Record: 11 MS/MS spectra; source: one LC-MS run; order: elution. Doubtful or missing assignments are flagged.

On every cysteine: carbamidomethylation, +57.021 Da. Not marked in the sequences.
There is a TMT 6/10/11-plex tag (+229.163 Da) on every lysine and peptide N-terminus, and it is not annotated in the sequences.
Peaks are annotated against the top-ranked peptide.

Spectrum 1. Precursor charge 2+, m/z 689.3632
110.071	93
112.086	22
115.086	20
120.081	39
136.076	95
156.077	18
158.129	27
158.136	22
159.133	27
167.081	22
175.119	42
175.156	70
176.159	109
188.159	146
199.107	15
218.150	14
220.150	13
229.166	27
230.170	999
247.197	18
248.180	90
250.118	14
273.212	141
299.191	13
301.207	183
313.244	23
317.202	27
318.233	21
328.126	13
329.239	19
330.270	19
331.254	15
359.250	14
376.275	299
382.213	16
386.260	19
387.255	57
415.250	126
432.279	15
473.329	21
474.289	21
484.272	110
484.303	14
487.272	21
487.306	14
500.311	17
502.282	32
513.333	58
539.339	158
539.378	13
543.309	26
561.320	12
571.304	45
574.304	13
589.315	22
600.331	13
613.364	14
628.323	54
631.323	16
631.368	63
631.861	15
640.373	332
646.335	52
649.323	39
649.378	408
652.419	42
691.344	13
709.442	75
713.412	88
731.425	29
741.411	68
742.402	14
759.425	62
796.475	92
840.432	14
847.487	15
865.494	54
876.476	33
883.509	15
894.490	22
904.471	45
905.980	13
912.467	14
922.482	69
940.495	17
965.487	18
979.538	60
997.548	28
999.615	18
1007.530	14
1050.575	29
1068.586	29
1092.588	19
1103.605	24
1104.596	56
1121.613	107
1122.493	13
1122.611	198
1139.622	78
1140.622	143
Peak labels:
ion	m/z
immonium Y	136.076
intact tag	230.170
a1	273.212
b1	301.207
y1-17	359.250
y1	376.275
a2	387.255
b2	415.250
b3-98	484.272
y2	539.339
b4-98	571.304
b5-98	628.323
parent-98(2+)	640.373
y3	652.419
y4	709.442
b6-98	741.411
y5	796.475
y6-98	865.494
b7-98	904.471
y7-98	979.538
Candidate sequences:
#1 ANS[+79.9663]SGLYK (prob. 0.70)
#2 ANSS[+79.9663]GLYK (prob. 0.30)
Species: Homo sapiens

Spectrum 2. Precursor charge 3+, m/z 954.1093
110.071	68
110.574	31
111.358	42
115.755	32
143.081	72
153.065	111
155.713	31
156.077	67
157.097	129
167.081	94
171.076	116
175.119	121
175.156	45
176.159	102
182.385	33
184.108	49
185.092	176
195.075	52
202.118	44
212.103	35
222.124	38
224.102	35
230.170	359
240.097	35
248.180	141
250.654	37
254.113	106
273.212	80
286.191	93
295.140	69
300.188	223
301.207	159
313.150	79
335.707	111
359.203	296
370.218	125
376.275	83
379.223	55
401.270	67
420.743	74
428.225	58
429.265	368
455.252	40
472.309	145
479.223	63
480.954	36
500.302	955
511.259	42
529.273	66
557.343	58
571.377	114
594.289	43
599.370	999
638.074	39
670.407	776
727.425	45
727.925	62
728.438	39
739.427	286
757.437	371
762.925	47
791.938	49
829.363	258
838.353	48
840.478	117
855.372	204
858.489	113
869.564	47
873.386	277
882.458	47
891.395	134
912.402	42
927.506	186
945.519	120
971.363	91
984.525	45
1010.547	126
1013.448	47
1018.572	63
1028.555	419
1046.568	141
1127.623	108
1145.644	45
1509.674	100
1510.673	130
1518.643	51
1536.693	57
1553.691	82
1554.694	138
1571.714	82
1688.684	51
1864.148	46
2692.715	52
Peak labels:
ion	m/z
internal-PS-28	157.097
internal-PS-18	167.081
y1	175.119
internal-PS	185.092
intact tag	230.170
a1	273.212
internal-PSQ-18	295.140
b1	301.207
internal-PSQ	313.150
y3	359.203
a2	401.270
y4-98	428.225
b2	429.265
a3	472.309
b3	500.302
y5-98	529.273
a4	571.377
b4	599.370
b5	670.407
b6-18	739.427
b6	757.437
b7-18	840.478
b7	858.489
y8-98	873.386
b8-18	927.506
b8	945.519
y8	971.363
a9	1018.572
b9-18	1028.555
b9	1046.568
b10-18	1127.623
b10	1145.644
Candidate sequences:
#1 AQAVASTSTVPSPSQTM[+15.9949]PSCTS[+79.9663]PSR (prob. 0.95)
Backbone bonds with an ion: 13 of 24 | Species: Homo sapiens | Residues whose order the peaks leave open: P11-M17, P18-S22, P23-S24

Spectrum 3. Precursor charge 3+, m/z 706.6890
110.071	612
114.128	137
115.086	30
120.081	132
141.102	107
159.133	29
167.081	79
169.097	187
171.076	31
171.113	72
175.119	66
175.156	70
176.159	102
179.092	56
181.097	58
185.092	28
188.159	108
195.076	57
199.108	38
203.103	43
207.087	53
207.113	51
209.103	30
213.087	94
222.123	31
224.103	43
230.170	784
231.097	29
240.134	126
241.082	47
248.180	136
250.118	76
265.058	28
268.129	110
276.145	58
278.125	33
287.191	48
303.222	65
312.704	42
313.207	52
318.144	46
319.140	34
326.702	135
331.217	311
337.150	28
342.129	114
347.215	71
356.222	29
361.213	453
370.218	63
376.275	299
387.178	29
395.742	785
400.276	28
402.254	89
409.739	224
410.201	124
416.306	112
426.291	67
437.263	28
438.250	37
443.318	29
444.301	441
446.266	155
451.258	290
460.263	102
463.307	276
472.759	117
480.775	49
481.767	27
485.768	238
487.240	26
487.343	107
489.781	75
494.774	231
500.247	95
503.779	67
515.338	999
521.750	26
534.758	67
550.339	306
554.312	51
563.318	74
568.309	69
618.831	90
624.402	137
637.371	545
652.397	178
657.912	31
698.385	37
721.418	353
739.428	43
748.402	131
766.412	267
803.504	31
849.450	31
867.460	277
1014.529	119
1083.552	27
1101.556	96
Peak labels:
ion	m/z
immonium H	110.071
immonium F	120.081
internal-PT-28	171.113
internal-PT-18	181.097
internal-PT	199.108
internal-TE-28	203.103
internal-AH	209.103
internal-TE-18	213.087
intact tag	230.170
internal-TE	231.097
internal-S[+79.9663]P	265.058
a1	303.222
b4(2+)	326.702
b1	331.217
b5-98(2+)	361.213
y1	376.275
b6-98(2+)	409.739
b5(2+)	410.201
a2	416.306
b2-18	426.291
b2	444.301
b7-98(2+)	460.263
y2	463.307
a3	487.343
b7-18(2+)	500.247
b8-98(2+)	503.779
b3	515.338
y3	550.339
a4	624.402
y4	637.371
b4	652.397
b5-98	721.418
y5-18	748.402
y5	766.412
y6-18	849.450
y6	867.460
y7	1014.529
y8-18	1083.552
y8	1101.556
Candidate sequences:
#1 TIAHS[+79.9663]PTSFTESSSK (prob. 0.99)
Backbone bonds with an ion: 13 of 14 | Species: Homo sapiens | Residues whose order the peaks leave open: P6-T7

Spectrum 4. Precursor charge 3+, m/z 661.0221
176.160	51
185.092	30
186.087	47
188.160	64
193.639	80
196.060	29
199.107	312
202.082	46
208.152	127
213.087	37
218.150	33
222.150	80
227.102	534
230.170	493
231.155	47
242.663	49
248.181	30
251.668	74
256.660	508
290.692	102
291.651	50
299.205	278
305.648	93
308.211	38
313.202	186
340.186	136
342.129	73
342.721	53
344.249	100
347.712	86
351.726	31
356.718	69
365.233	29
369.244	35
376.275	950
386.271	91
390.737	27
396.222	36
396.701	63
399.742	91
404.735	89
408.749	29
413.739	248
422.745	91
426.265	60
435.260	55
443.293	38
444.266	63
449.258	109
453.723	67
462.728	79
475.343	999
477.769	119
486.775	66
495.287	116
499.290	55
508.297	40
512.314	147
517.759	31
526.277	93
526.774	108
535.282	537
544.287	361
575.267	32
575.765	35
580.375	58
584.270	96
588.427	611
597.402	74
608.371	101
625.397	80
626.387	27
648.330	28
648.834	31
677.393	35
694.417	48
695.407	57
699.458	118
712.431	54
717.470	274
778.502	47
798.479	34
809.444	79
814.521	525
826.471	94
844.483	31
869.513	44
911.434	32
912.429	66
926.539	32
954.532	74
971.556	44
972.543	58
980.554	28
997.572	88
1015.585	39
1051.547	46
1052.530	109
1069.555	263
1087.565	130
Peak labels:
ion	m/z
internal-DP-28	185.092
internal-NA	186.087
b1(2+)	193.639
internal-PE-28	199.107
internal-SN	202.082
internal-DP	213.087
b2(2+)	222.150
internal-PE	227.102
intact tag	230.170
b3-98(2+)	256.660
b3(2+)	305.648
b4-98(2+)	313.202
internal-PEI	340.186
internal-DPE	342.129
b5-98(2+)	356.718
y1	376.275
b1	386.271
b5-18(2+)	396.701
b6-98(2+)	413.739
b2-17	426.265
b2	443.293
b7-98(2+)	449.258
b6-18(2+)	453.723
b6(2+)	462.728
y2	475.343
b8-98(2+)	477.769
b3-98	512.314
b9-98(2+)	535.282
b9-18(2+)	575.267
b9-18(2+) isotope	575.765
b9(2+)	584.270
y3	588.427
b4-98	625.397
b11-98(2+)	648.330
b11-98(2+) isotope	648.834
y4-18	699.458
b5-98	712.431
y4	717.470
y5	814.521
b6-98	826.471
b8-98	954.532
b9-98	1069.555
Candidate sequences:
#1 RGS[+79.9663]LSNAGDPEIVK (prob. 0.99)
Backbone bonds with an ion: 9 of 13 | Species: Homo sapiens | Residues whose order the peaks leave open: L4-N6, A7-D9

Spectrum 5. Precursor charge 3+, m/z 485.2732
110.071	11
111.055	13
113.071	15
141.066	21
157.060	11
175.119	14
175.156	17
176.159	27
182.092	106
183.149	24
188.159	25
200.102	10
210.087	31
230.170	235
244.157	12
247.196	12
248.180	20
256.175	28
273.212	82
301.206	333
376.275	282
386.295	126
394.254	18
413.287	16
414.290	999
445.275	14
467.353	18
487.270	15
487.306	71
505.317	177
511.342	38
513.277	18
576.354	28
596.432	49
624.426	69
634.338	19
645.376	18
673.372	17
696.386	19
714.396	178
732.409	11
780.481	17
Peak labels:
ion	m/z
intact tag	230.170
y2-18(2+)	244.157
a1	273.212
b1	301.206
y1	376.275
a2	386.295
b2	414.290
y2-18	487.306
y2	505.317
b3	511.342
y3	576.354
a4	596.432
b4	624.426
y4-98	645.376
y5-98	732.409
b6-98	780.481
Candidate sequences:
#1 ALPLSS[+79.9663]AEK (prob. 0.65)
#2 ALPLS[+79.9663]SAEK (prob. 0.35)
Species: Homo sapiens

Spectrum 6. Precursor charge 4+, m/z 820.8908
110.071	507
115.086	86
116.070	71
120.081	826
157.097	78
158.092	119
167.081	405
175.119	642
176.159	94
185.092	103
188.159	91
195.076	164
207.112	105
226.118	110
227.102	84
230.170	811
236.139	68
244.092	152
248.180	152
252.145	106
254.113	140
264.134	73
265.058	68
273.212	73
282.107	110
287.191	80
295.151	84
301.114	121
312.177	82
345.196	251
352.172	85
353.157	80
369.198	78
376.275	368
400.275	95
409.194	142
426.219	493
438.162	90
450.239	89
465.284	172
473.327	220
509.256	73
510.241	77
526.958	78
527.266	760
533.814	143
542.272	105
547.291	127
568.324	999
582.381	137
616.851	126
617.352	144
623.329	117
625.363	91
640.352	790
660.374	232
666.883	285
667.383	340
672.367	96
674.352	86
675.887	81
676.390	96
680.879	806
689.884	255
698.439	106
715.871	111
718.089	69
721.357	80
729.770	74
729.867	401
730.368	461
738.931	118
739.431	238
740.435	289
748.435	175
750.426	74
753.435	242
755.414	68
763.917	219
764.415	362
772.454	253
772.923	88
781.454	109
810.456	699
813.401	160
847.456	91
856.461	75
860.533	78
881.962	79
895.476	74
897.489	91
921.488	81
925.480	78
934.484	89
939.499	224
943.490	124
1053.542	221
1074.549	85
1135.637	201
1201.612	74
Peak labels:
ion	m/z
immonium H	110.071
immonium F	120.081
internal-PS-28	157.097
y1-17	158.092
internal-PS-18	167.081
y1	175.119
internal-PS	185.092
internal-PQ	226.118
intact tag	230.170
internal-NE	244.092
y5(2+)	264.134
internal-S[+79.9663]P	265.058
y2-17	295.151
internal-NEG	301.114
y2	312.177
b1	345.196
y3-17	352.172
internal-TGGH	353.157
y3	369.198
y4-17	409.194
y4	426.219
b6(2+)	465.284
y5-18	509.256
y5-17	510.241
y5	527.266
b7(2+)	533.814
b3	547.291
b8-98(2+)	568.324
b9-98(2+)	616.851
b9-98(2+) isotope	617.352
y6-17	623.329
y6	640.352
b4	660.374
b10-98(2+)	680.879
b10-17(2+)	721.357
b10(2+)	729.867
b10(2+) isotope	730.368
y7	753.435
b12-98(2+)	772.923
y8	810.456
b12-17(2+)	813.401
y9-18	921.488
y9	939.499
y10	1053.542
b8-98	1135.637
Candidate sequences:
#1 DTTLIRHS[+79.9663]PQPSPSS[+79.9663]SFNEGLLTGGHR (prob. 0.35)
#2 DTTLIRHS[+79.9663]PQPSPSSS[+79.9663]FNEGLLTGGHR (prob. 0.30)
#3 DTTLIRHS[+79.9663]PQPSPS[+79.9663]SSFNEGLLTGGHR (prob. 0.25)
#4 DTTLIRHS[+79.9663]PQPS[+79.9663]PSSSFNEGLLTGGHR (prob. 0.05)
Species: Homo sapiens

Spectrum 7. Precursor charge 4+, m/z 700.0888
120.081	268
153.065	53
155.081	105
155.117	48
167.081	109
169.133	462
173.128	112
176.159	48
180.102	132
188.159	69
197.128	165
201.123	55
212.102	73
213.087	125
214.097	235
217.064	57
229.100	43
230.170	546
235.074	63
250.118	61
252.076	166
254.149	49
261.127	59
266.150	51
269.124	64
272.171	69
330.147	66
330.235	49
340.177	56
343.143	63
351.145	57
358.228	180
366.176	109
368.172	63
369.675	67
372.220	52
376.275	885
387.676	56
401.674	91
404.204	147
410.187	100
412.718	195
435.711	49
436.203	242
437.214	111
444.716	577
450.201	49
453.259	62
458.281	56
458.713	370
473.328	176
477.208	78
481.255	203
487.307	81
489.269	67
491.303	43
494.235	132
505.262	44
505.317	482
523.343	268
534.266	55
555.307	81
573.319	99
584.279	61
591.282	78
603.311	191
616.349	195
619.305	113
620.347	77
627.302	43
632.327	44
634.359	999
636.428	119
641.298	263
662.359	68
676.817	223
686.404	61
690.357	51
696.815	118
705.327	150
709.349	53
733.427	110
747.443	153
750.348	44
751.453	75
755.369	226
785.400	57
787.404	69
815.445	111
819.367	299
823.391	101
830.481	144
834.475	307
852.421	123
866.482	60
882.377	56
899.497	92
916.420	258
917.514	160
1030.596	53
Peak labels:
ion	m/z
intact tag	230.170
internal-GPV	254.149
internal-PGN	269.124
a1	330.235
b1	358.228
internal-PPGN	366.176
y1	376.275
internal-PPGNA	437.214
y2-18	487.307
b2	489.269
internal-PPGNAG	494.235
y2	505.317
internal-PPPGNA	534.266
b3	603.311
y3-18	616.349
y3	634.359
y4	747.443
b4	750.348
b5-98	819.367
y5	834.475
b6-98	916.420
y6-64	917.514
y7-64	1030.596
Candidate sequences:
#1 QMNM[+15.9949]S[+79.9663]PPPGNAGPVIM[+15.9949]SIEEK (prob. 0.75)
#2 QM[+15.9949]NMS[+79.9663]PPPGNAGPVIM[+15.9949]SIEEK (prob. 0.20)

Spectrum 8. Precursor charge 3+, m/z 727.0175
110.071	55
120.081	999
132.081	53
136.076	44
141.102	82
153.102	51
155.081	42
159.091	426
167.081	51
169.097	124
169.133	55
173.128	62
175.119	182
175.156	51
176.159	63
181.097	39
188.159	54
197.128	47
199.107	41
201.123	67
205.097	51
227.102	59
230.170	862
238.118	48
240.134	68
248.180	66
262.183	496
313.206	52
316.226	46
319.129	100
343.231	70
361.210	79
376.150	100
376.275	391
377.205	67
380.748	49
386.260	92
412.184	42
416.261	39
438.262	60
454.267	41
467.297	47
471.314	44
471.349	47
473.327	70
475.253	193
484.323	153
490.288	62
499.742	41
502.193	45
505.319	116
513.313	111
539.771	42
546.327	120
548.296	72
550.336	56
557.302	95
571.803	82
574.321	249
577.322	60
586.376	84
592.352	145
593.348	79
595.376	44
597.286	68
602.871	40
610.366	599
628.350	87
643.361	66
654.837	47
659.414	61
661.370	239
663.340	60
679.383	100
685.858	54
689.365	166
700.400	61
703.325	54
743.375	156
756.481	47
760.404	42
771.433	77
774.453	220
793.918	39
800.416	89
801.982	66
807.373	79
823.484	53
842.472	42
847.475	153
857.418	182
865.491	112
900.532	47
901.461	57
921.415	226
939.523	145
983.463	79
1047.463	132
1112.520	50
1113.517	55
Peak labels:
ion	m/z
immonium W	159.091
intact tag	230.170
y1	376.275
b1	377.205
b2	490.288
y2	505.319
b3	577.322
y3	592.352
b4-64	628.350
y4-98	661.370
b5-64	743.375
y5-98	774.453
b5	807.373
b6-64	857.418
b6	921.415
Candidate sequences:
#1 M[+15.9949]ISDDNWSLLS[+79.9663]SEK (prob. 0.75)
#2 M[+15.9949]ISDDNWS[+79.9663]LLSSEK (prob. 0.25)
Species: Homo sapiens

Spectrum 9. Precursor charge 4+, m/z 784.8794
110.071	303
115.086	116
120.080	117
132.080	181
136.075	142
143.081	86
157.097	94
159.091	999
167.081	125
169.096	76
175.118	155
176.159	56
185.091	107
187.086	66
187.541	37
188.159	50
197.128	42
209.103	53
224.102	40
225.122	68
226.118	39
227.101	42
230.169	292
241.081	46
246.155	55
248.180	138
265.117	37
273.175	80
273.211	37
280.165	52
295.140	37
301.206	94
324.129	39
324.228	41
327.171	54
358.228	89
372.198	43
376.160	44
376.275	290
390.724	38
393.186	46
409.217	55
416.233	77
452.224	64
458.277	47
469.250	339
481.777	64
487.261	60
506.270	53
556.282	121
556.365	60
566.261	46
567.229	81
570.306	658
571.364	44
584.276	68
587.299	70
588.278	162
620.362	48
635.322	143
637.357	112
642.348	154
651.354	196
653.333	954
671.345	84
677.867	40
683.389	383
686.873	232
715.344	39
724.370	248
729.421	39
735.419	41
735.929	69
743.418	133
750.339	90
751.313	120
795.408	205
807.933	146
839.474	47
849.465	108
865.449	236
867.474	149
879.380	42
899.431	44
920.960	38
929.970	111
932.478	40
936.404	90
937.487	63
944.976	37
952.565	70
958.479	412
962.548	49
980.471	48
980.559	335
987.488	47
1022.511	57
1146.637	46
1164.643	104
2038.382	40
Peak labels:
ion	m/z
immonium H	110.071
internal-AA-28	115.086
internal-AA	143.081
internal-PS-28	157.097
immonium W	159.091
internal-PS-18	167.081
internal-AP	169.096
y1	175.118
internal-PS	185.091
internal-HA	209.103
intact tag	230.169
y2	246.155
a1	273.211
b1	301.206
y7-98(2+)	327.171
b2	358.228
y4-98	372.198
y7(2+)	376.160
internal-PSHA	393.186
internal-SHAL	409.217
y5-98	469.250
internal-PSHAL	506.270
y6-98	556.282
y5	567.229
b4	570.306
b11-18(2+)	642.348
b11(2+)	651.354
y7-98	653.333
b12-18(2+)	677.867
b5	683.389
b12(2+)	686.873
y8-98	724.370
b13(2+)	743.418
y7	751.313
y9-98	795.408
b14(2+)	807.933
a7	839.474
b7-18	849.465
b15(2+)	865.449
b7	867.474
b16-18(2+)	920.960
b16(2+)	929.970
y11-98	937.487
a8	952.565
b17(2+)	958.479
b8-18	962.548
b8	980.559
b10-18	1146.637
b10	1164.643
Candidate sequences:
#1 AGPDLPSLPSHALEDEGWAAAAPSPGS[+79.9663]AR (prob. 0.98)
Backbone bonds with an ion: 18 of 28 | Species: Homo sapiens | Residues whose order the peaks leave open: P3-D4, P6-S7, P9-S10, W18-A22, P23-S24, P25-S27

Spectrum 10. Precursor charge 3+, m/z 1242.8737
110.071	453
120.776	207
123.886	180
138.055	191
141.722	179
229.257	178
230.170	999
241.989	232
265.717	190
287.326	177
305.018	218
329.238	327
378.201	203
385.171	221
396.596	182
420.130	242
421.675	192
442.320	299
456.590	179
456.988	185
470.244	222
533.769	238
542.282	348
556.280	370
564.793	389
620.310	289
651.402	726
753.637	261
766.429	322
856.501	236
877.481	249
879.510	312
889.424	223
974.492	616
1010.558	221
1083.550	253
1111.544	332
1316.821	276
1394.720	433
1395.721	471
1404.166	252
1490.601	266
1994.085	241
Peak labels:
ion	m/z
immonium H	110.071
intact tag	230.170
b1	329.238
internal-PSAE	385.171
b2	442.320
b8(2+)	556.280
b9(2+)	620.310
y3	651.402
y4	766.429
y5	879.510
b7	974.492
y6	1010.558
a8	1083.550
b8	1111.544
y10	1394.720
y10 isotope	1395.721
Candidate sequences:
#1 VLSGNCNHQEGTS[+79.9663]S[+79.9663]DDELPSAEMIDFQK (prob. 0.35)
#2 VLSGNCNHQEGT[+79.9663]SS[+79.9663]DDELPSAEMIDFQK (prob. 0.25)
#3 VLSGNCNHQEGT[+79.9663]S[+79.9663]SDDELPSAEMIDFQK (prob. 0.25)
Species: Homo sapiens

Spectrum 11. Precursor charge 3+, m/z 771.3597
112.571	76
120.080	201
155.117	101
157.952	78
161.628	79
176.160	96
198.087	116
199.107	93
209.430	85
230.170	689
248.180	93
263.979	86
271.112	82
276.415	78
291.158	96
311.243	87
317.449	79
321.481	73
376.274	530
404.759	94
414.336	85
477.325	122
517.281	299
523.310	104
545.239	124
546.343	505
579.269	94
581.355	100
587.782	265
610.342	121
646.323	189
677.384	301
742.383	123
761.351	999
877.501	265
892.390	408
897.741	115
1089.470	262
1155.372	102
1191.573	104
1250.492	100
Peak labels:
ion	m/z
intact tag	230.170
y1	376.274
b3	517.281
y2	523.310
y3-64	546.343
y3	610.342
b4	646.323
y4-64	677.384
b5	761.351
y6-64	877.501
b6	892.390
b8-98	1089.470
Candidate sequences:
#1 ATDEDMQS[+79.9663]LASLMSM[+15.9949]K (prob. 0.95)
Backbone bonds with an ion: 7 of 15 | Species: Homo sapiens | Residues whose order the peaks leave open: A1-D3, Q7-M13

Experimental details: Source organism: Homo sapiens. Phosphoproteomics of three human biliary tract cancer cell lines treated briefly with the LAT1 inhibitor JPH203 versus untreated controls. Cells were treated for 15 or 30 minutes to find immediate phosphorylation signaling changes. Experimental condition: material: biliary tract cancer cells; strain: KKU-213; time: 30 min; extract: Fe(III)-IMAC phosphopeptide enrichment. Cleaved with trypsin. The data come from Q Exactive.